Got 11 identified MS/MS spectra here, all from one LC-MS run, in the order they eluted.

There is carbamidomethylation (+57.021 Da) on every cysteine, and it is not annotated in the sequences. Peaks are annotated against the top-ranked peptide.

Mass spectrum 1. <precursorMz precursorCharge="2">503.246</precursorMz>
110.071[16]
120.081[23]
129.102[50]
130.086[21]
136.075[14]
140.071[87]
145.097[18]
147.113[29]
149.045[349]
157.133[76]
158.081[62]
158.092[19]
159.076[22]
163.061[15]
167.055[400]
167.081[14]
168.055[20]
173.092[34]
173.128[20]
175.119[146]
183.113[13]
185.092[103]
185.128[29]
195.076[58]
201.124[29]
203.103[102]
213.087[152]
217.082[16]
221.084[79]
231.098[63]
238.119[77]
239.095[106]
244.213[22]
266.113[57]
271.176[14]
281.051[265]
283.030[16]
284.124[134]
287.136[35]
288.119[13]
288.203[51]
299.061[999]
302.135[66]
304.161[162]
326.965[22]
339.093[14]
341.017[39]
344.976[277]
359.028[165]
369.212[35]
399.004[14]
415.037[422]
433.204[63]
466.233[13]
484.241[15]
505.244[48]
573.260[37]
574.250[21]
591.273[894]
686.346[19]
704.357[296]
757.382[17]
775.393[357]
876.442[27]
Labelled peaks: y5 (591.273), y7 (775.393), y6 (704.357), y2 (304.161), b2-H2O (213.087), y1 (175.119), b3-H2O (284.124), a2 (203.103), b3 (302.135), y3 (433.204), b2 (231.098), y5-H2O (573.260), y2-NH3 (287.136), y8 (876.442), y5-NH3 (574.250), y6-H2O (686.346), y1-NH3 (158.092), y7-H2O (757.382), b5-H2O (484.241), int SAE (288.119)
Ranking:
1. ETALSAEER	secure

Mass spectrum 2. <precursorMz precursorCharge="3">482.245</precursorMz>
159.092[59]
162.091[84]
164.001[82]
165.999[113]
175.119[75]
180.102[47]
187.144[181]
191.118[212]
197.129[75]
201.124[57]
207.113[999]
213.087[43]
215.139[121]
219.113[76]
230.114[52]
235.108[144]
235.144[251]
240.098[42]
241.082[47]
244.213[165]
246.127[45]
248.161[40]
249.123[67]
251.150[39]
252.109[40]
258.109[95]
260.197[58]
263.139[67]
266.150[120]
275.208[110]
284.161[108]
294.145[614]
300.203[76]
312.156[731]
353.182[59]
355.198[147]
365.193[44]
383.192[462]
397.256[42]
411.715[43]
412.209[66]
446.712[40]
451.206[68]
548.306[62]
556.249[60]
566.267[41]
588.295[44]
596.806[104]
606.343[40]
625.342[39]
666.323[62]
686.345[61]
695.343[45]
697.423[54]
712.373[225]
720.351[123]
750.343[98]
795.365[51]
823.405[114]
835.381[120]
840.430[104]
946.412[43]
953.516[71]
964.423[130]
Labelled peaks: a2 (207.113), y6 (712.373), b2 (235.108), y7-NH3 (823.405), y7 (840.430), y10-H2O++ (596.806), y8 (953.516), y7-NH3++ (412.209), y2 (260.197), y6-NH3 (695.343), int NHL (365.193), y7-H2O++ (411.715), y3 (397.256), y5 (625.342)
Ranking:
1. SFQEIQSNNHLK	secure

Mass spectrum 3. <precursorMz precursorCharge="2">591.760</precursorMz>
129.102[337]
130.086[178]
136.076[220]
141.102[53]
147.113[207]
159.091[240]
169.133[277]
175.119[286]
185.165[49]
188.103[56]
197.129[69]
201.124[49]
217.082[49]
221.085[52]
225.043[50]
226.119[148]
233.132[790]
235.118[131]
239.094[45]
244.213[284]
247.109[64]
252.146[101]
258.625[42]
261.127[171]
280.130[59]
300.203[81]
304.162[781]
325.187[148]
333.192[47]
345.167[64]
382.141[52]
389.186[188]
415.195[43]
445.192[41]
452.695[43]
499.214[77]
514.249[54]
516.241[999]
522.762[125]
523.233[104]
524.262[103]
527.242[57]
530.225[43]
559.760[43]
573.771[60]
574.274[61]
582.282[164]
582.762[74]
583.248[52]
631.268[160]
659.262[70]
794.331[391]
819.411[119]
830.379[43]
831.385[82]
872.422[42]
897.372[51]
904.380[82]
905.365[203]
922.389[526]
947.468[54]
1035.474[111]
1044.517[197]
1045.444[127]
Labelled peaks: y4 (516.241), a2 (233.132), y2 (304.162), y7 (922.389), y6 (794.331), y1 (175.119), immonium Y (136.076), y7-NH3 (905.365), b3 (389.186), b2 (261.127), y5 (631.268), b3-CH4SO (325.187), y8 (1035.474), y7-H2O (904.380), y4-NH3 (499.214), b2-CH4SO (197.129), prec-NH3++ (583.248), prec-CH4SO++ (559.760), y7-H2O++ (452.695), y4++ (258.625)
Ranking:
1. M(+15.99)LQYDPDER	secure

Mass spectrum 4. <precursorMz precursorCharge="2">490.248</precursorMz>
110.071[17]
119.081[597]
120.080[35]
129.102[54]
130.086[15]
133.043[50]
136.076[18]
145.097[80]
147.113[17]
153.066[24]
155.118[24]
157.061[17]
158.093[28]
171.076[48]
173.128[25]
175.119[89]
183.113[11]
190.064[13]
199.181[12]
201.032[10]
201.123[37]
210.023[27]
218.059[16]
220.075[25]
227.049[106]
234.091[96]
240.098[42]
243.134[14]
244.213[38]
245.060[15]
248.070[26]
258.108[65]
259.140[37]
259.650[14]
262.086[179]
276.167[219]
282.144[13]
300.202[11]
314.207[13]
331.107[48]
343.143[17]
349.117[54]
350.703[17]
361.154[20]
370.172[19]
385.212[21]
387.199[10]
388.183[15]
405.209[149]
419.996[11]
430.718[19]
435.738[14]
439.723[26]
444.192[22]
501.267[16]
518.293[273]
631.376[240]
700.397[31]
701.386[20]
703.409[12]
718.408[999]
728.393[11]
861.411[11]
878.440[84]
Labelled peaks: y6 (718.408), y4 (518.293), y5 (631.376), y2 (276.167), b2 (262.086), y3 (405.209), a2 (234.091), y1 (175.119), y7 (878.440), b3 (349.117), immonium C(cam) (133.043), b3-H2O (331.107), int SL (201.123), y2-NH3 (259.140), y6-H2O (700.397), y1-NH3 (158.093), int CS (248.070), y7++ (439.723), int CS-CO (220.075), int SL-CO (173.128), b4-H2O (444.192), y6-NH3 (701.386), int CSL (361.154), y7-H2O++ (430.718), y6-H2O++ (350.703), int CSL-H2O (343.143), y4-NH3 (501.267), y3-NH3 (388.183), y4++ (259.650), int IE (243.134), int SLI (314.207), int SL-H2O (183.113), y7-NH3 (861.411), y3-H2O (387.199)
Ranking:
1. TCSLIETR	secure

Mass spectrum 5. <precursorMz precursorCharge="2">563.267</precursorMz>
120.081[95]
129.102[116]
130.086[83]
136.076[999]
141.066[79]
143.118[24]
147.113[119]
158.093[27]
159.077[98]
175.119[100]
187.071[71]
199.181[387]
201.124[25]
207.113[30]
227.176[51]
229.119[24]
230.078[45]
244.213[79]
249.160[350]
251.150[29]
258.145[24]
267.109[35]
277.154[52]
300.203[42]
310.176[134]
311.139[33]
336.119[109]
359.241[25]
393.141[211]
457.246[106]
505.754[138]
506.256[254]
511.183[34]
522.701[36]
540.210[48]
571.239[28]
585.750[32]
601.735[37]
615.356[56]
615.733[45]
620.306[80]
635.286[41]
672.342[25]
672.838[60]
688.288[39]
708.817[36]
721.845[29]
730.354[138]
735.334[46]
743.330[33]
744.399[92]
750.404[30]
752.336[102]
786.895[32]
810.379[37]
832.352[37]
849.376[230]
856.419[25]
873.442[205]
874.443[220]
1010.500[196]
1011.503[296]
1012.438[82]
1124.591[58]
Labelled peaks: immonium Y (136.076), a2 (249.160), y6 (849.376), int YND (393.141), y2 (310.176), y1 (147.113), y1-H2O (129.102), y3 (457.246), immonium F (120.081), y1-NH3 (130.086), y7 (1012.438), y4 (620.306), b2 (277.154), int NDYF (540.210), y5 (735.334), y6-NH3 (832.352)
Ranking:
1. LYNDYFYK	secure
Probable co-eluting peptide: LIDGYIHEEQQALR (3+), giving y1 (175.119), b2 (227.176), y3 (359.241), y5 (615.356), y6 (744.399), y7 (873.442), y8 (1010.500)

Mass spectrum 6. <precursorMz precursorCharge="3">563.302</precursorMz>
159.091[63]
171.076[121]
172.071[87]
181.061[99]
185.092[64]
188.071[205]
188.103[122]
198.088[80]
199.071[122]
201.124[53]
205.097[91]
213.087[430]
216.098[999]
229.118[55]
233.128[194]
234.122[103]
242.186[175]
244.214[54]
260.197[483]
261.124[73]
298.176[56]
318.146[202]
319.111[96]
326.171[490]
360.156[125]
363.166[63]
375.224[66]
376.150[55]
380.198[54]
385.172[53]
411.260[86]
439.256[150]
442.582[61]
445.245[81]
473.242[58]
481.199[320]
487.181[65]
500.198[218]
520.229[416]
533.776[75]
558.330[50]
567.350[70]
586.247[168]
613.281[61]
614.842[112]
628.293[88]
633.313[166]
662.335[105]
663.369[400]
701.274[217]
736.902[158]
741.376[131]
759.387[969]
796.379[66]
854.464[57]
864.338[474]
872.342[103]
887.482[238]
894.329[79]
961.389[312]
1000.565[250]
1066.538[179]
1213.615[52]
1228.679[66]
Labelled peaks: b2 (216.098), y7 (759.387), int PDI (326.171), y2 (260.197), int PD (213.087), y12++ (663.369), y9 (1000.565), y8 (887.482), int PSAED (500.198), y2-H2O (242.186), y13++ (736.902), int PDIL (439.256), y7-H2O (741.376), int FPD (360.156), a2 (188.103), b2-NH3 (199.071), y11++ (614.842), y6 (662.335), b2-H2O (198.088), int PDILK (567.350), y11 (1228.679), y3 (375.224), int PS (185.092), b3 (363.166), y12+++ (442.582), int PSAEDI (613.281), int FPDI (473.242), int DI (229.118), y7++ (380.198), int DI-CO (201.124), int PSAE (385.172)
Ranking:
1. TNFPDILKPSAEDIK	secure

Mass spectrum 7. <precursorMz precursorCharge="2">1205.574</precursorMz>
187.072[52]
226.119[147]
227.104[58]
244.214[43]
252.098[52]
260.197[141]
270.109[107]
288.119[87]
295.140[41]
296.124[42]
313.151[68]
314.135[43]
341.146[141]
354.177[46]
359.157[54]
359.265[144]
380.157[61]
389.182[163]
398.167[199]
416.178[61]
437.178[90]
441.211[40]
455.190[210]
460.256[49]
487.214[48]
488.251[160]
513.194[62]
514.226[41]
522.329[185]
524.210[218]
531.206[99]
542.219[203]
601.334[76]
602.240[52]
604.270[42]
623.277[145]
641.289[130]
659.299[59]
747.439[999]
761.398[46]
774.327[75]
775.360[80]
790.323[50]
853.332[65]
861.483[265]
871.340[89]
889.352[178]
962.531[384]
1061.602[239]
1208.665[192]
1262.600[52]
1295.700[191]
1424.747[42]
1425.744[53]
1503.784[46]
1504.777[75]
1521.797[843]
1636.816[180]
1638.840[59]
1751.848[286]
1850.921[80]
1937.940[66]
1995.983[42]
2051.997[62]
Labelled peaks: y6 (747.439), y13 (1521.797), y8 (962.531), y15 (1751.848), y7 (861.483), y9 (1061.602), b6-H2O (455.190), b7-H2O (542.219), b5-H2O (398.167), y10 (1208.665), y11 (1295.700), y4 (522.329), y14 (1636.816), b10 (889.352), int PQY (389.182), int PQYV (488.251), int PQ (226.119), y3 (359.265), b4-H2O (341.146), y2 (260.197), b8-H2O (641.289), b3-H2O (270.109), b10-H2O (871.340), b3 (288.119), y16 (1850.921), int PQYVI (601.334), y13-NH3 (1504.777), b9 (774.327), int TNP (313.151), y17 (1937.940), y19 (2051.997), b5 (416.178), b8 (659.299), int PE (227.104), b4 (359.157), y12 13C (1425.744), b2 (187.072), y13-H2O (1503.784), y13++ (761.398), int PES (314.135), int PES-H2O (296.124), y12 (1424.747), int TNP-H2O (295.140), int TNPQ (441.211)
Ranking:
1. EGTAGGSVDDPESFVTNPQYVIK	secure

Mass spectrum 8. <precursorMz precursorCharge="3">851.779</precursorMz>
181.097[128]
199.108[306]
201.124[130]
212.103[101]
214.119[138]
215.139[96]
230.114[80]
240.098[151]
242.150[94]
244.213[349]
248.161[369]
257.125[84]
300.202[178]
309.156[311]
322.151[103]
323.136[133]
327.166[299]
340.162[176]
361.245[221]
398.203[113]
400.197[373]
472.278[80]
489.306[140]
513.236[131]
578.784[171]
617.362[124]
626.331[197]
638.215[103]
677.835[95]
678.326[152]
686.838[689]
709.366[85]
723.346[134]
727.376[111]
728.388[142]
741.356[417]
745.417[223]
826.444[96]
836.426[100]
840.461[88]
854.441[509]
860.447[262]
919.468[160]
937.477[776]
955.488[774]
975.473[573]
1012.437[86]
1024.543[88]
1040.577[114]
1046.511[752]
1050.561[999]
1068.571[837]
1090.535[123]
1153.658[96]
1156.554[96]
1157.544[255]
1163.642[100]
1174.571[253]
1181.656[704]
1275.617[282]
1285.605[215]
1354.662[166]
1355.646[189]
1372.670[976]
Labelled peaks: b9-H2O (1050.561), y12 (1372.670), b9 (1068.571), b8-H2O (937.477), b8 (955.488), y9 (1046.511), b10 (1181.656), y12++ (686.838), y8 (975.473), b7 (854.441), b6 (741.356), y2 (248.161), int PTQ-H2O (309.156), int PT (199.108), int PTQ (327.166), y11 (1275.617), y7 (860.447), y10-NH3 (1157.544), y10 (1174.571), y6 (745.417), y3 (361.245), b5 (626.331), y12-NH3 (1355.646), y10-H2O++ (578.784), y12-H2O (1354.662), y12-NH3++ (678.326), y6-NH3 (728.388), y4 (489.306), b6-H2O (723.346), a2 (201.124), int PT-H2O (181.097), y5 (617.362), a9 (1040.577), int PTQA (398.203), int TQ-H2O (212.103), b7-H2O (836.426), b10-H2O (1163.642), a7 (826.444), int IT (215.139), y10-H2O (1156.554), a10 (1153.658), y12-H2O++ (677.835), int QL (242.150), int QQ (257.125), int TQ (230.114), y4-NH3 (472.278)
Ranking:
1. EVIFHDITLIPTQADDQQQLTK	secure

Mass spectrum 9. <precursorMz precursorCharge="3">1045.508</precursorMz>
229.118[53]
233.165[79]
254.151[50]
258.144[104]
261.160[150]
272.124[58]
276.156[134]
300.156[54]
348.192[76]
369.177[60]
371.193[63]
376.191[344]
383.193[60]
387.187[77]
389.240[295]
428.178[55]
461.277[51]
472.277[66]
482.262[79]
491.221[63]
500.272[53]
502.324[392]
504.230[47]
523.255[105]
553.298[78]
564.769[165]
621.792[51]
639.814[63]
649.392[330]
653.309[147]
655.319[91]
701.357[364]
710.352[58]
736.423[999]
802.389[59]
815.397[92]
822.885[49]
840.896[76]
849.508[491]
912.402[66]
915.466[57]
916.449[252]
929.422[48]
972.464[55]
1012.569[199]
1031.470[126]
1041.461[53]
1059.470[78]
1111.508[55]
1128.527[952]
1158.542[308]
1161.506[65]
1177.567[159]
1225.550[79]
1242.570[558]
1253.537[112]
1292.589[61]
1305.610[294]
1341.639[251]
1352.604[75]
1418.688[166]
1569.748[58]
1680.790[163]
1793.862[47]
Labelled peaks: y10 (1128.527), y11 (1242.570), y6 (701.357), y3 (376.191), b11 (1158.542), b12 (1305.610), y8 (916.449), y12 (1341.639), b13 (1418.688), y10++ (564.769), b15 (1680.790), int FL (261.160), b12++ (653.309), y9 (1031.470), int FLFD (523.255), y7 (815.397), int PHSSFV (655.319), int FL-CO (233.165), y11-NH3 (1225.550), b10 (1059.470), b15++ (840.896), b9 (912.402), y4 (491.221), b4-H2O (371.193), y14 (1569.748), b3-H2O (272.124), y16++ (915.466), y10-NH3 (1111.508), int NPDT (428.178), b10-H2O (1041.461), int DI (229.118), y11++ (621.792), b16 (1793.862), b5 (504.230)
Ranking:
1. TSTVDPHSSFVFLFDIVNPDTNPLDSNR	secure

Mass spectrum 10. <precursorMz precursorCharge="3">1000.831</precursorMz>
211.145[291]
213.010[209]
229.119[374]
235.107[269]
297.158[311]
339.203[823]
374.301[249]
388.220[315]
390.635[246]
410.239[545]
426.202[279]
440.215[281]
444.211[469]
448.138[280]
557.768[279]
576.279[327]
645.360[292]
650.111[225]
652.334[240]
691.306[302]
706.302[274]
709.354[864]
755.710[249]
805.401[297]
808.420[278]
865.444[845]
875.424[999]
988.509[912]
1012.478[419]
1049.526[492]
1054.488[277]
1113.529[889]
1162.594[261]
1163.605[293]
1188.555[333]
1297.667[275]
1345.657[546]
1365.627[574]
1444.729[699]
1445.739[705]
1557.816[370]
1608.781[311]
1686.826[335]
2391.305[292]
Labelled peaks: y11 (1113.529), y7 (709.354), y9 (865.444), int PLQ (339.203), b13 (1365.627), int PLQA (410.239), y11-CH4SO (1049.526), b5 (444.211), y10 (1012.478), b2 (229.119), y4-CH4SO (388.220), y7-CH4SO (645.360), int ENVP (440.215), b5-H2O (426.202), y8 (808.420), b7 (706.302), y6 (652.334)
Ranking:
1. LDASGDFFGLENVPLQAITM(+15.99)GVGSIM(+15.99)SAK	probable
Probable co-eluting peptide: GASVEIVDEILALDNEWK (2+), giving y4 (576.279), y5 (691.306), y7 (875.424), y8 (988.509), y11 (1345.657), y12 (1444.729), y13 (1557.816)

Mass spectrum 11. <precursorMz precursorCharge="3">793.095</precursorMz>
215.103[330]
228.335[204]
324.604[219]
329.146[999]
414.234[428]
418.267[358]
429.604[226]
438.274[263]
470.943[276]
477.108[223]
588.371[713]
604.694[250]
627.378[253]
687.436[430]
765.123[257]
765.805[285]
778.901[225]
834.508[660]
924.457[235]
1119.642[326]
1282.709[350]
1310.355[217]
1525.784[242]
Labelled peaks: b3 (329.146), y6 (588.371), y8 (834.508), y7 (687.436), y4 (418.267), y12 (1282.709), b2 (215.103), y11 (1119.642), y14 (1525.784)
Ranking:
1. VDNIPSLLNEYDAVFVGIGTLK	probable

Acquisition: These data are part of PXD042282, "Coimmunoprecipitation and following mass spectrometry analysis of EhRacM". The sample was prepared from Entamoeba histolytica HM-1:IMSS. The sample: strain: HM-1:IMSS; material: trophozoites; genotype: HA-EhRacM overexpression; treatment: DSP crosslinking; medium: BIS medium; extract: anti-HA co-immunoprecipitation eluate. The protease here was trypsin. MS/MS acquired on Orbitrap Fusion Lumos.